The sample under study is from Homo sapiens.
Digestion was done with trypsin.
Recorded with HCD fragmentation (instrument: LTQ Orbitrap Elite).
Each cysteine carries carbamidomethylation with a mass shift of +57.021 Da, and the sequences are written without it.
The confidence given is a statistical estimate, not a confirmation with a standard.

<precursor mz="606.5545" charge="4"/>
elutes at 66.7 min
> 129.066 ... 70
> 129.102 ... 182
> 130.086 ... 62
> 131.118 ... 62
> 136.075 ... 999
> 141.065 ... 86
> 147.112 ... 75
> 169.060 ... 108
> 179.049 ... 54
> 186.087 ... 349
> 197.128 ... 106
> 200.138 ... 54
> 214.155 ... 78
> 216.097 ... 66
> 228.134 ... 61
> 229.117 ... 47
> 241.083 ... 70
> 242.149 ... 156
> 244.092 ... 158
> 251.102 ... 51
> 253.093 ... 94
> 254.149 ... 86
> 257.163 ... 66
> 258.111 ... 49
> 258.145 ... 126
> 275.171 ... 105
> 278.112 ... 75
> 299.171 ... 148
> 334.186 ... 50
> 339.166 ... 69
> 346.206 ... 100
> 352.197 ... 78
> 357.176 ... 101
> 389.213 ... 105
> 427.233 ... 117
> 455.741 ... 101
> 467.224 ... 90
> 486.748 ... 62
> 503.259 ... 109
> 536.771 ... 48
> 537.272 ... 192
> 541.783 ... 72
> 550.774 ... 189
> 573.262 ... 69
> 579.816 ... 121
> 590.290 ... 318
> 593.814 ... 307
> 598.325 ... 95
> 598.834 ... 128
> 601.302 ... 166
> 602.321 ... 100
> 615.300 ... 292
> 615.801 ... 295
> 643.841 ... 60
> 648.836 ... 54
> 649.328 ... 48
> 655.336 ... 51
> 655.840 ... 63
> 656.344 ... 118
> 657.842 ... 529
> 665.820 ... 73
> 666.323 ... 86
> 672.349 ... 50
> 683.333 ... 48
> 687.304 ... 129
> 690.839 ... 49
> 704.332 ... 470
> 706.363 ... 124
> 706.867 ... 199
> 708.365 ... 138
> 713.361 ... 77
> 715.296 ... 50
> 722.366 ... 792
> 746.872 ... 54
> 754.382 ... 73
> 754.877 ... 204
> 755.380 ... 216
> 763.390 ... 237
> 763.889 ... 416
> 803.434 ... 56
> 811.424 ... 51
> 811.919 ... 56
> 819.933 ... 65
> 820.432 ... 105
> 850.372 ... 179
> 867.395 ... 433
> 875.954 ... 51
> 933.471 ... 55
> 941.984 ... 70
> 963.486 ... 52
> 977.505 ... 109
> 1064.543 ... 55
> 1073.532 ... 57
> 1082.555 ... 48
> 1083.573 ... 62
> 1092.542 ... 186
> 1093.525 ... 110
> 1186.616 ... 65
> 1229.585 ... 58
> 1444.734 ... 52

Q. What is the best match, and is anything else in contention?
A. LTHDSSIRYLQEIYNSNNQK
Assignment confidence: confident

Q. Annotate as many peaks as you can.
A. 129.10 (y1-H2O), 130.09 (y1-NH3), 136.08 (imm Y), 147.11 (y1), 197.13 (b2-H2O), 214.16 (int(LQ-CO)), 242.15 (int(LQ)), 253.09 (int(HD)), 257.16 (y2-H2O), 258.15 (y2-NH3), 275.17 (y2), 278.11 (int(YN)), 334.19 (b3-H2O), 352.20 (b3), 389.21 (y3), 455.74 (b8(2+)), 467.22 (b4), 503.26 (y4), 537.27 (b9(2+)), 573.26 (y5-NH3), 590.29 (y5), 593.81 (b10(2+)), 648.84 (b11-H2O(2+)), 649.33 (b11-NH3(2+)), 657.84 (b11(2+)), 687.30 (y6-NH3), 704.33 (y6), 713.36 (b12-H2O(2+)), 722.37 (b12(2+)), 754.38 (b7), 850.37 (y7-NH3), 867.40 (y7), 1073.53 (b9), 1186.62 (b10)